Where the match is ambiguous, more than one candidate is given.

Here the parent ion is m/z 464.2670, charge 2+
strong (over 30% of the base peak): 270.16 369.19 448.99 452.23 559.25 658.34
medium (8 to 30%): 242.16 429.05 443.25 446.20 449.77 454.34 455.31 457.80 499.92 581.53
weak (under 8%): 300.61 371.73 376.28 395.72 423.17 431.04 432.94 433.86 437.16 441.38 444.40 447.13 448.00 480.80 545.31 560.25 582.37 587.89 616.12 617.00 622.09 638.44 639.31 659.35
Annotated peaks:
| m/z | ion |
|---|---|
| 559.25 | y(5) |
| 658.34 | y(6) |
| 270.16 | b(2) |
| 369.19 | b(3) |
| 638.44 | b(6) |
| 242.16 | a(2) |
| 455.31 | precursor-H2O^2 |
| 560.25 | y(5) M+1 |
| 659.35 | y(6) M+1 |
Interpretation: (cam)-VLVPATDR
ID confidence: 35%
Observed mass: 926.519 Da

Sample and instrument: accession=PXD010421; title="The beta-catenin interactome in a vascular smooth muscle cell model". Sample: Rattus norvegicus. Digestion protease: trypsin. The peptide ions were fragmented by CID; the mass spectrometer was LTQ Orbitrap Elite. Expect fragment mass errors of up to 0.5 m/z.